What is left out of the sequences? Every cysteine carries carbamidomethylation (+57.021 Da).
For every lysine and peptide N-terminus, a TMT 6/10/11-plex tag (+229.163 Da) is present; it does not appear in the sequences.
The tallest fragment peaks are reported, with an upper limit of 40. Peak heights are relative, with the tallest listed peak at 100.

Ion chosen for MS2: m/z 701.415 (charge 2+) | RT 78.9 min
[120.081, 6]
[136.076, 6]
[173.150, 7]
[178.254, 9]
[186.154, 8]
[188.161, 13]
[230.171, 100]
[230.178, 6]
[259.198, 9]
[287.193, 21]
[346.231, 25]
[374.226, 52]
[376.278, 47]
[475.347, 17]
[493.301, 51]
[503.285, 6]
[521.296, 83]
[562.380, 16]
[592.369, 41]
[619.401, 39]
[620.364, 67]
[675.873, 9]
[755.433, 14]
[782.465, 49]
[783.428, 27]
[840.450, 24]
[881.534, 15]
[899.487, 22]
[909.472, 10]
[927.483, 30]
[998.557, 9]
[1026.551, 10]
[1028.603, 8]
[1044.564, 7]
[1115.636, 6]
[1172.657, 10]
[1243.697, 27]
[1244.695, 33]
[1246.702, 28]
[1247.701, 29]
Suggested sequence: GSFVYGSVK
P(correct): 0.99
Not ruled out: -
Modifications: only the fixed ones | Explained intensity: 81% | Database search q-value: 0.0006 | Protein match: 4-phytase (Dhaf_0453, B8G1Z7) | Organism: Desulfitobacterium hafniense | Precursor neutral mass: 1400.815 Da
Peaks accounted for: {"F immonium": 120.08, "Y immonium": 136.08, "tag ion": 230.17, "a1": 259.20, "b1": 287.19, "a2": 346.23, "b2": 374.23, "y1": 376.28, "y2": 475.35, "a3": 493.30, "b3-H2O": 503.29, "b3": 521.30, "y3": 562.38, "a4": 592.37, "y4": 619.40, "b4": 620.36, "a5": 755.43, "y5": 782.47, "b5": 783.43, "b6": 840.45, "y6": 881.53, "a7": 899.49, "b7-H2O": 909.47, "b7": 927.48, "a8": 998.56, "b8": 1026.55, "y7": 1028.60, "y8": 1115.64}

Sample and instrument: Organism: Desulfitobacterium hafniense DCB-2. Experimental condition: strain: DCB-2; material: cells; extract: OFF-Gel peptide fraction; fraction: 12. The protease used was trypsin. Run on Orbitrap Fusion Lumos, fragmented with HCD.